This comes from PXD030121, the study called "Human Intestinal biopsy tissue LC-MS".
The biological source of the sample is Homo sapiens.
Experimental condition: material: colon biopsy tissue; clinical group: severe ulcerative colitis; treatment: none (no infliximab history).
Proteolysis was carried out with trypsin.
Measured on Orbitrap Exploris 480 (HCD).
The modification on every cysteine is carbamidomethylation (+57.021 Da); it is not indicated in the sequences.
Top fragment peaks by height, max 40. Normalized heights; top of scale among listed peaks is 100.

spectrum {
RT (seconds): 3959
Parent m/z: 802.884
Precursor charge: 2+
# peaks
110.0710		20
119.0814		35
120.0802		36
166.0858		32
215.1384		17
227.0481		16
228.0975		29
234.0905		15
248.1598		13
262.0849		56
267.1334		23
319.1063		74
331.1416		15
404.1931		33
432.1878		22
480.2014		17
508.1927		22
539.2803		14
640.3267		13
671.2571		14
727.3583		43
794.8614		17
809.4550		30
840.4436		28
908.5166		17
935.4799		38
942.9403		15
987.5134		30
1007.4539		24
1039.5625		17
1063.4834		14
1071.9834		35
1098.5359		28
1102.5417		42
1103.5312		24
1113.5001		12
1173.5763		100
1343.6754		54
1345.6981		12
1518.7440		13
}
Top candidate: TCGIADFLSTYQTK
Confidence in the match: almost certain
Modified residues: only the fixed ones; Monoisotopic mass: 1603.7552 Da; Intensity explained: 53%; Backbone bonds with an ion: 10 of 13; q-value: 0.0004; Source protein: Fibrinogen gamma chain (FGG, P02679); Protein positions: 48-61; Peptide ends: one end was not made by the enzyme; Order not shown by the fragments: T1-C2, Y11-Q12, T13-K14
Ions assigned: 1173.5763: y10, 319.1063: b3, 262.0849: b2, 1343.6754: y12, 727.3583: y6, 1102.5417: y9, 120.0802: immonium F, 404.1931: a4, 987.5134: y8, 840.4436: y7, 432.1878: b4, 331.1416: internal CGI, 234.0905: a2, 539.2803: y4, 248.1598: y2, 640.3267: y5